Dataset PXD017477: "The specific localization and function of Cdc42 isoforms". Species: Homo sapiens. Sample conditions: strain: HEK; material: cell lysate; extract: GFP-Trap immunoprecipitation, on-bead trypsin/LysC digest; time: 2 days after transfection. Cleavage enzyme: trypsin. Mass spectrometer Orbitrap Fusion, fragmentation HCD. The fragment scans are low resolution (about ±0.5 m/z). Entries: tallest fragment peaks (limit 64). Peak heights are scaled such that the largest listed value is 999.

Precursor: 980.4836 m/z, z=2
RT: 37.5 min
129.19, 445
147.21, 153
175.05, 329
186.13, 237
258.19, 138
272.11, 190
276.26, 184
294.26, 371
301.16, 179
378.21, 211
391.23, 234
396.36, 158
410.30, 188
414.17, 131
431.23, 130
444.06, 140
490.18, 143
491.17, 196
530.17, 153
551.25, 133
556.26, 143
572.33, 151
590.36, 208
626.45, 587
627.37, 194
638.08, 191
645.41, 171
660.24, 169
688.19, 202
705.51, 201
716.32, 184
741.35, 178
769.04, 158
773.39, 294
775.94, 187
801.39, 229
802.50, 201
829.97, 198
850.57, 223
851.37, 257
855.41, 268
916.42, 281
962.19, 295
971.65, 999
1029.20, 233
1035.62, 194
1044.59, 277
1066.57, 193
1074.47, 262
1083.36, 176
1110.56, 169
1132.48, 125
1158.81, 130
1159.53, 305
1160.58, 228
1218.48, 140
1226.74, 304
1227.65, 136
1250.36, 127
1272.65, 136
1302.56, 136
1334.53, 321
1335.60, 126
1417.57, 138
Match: SYGQDHLDTGLFPEKPR, probability 99%
Modified residues: none; Precursor error: +2.0 ppm; Intensity explained: 41%; Bonds covered: 10 of 16; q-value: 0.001; From protein: Sodium-dependent multivitamin transporter (SLC5A6, Q9Y289); Organism: Homo sapiens; Measured neutral mass: 1958.953 Da; Residues the ladder does not order: S1-Y2, G3-D5, T9-G10, P13-K15
Interpreted peaks: 175.05 y1, 272.11 y2, 626.45 y5, 773.39 y6, 1044.59 y9, 1159.53 y10, 1272.65 y11, 705.51 y12^2, 855.41 y15^2, 551.25 b5, 688.19 b6, 801.39 b7, 916.42 b8, 1074.47 b10, 1334.53 b12, 660.24 a6, 971.65 parent-H2O^2, 627.37 y5 13C, 1160.58 y10 13C, 1335.60 b12 13C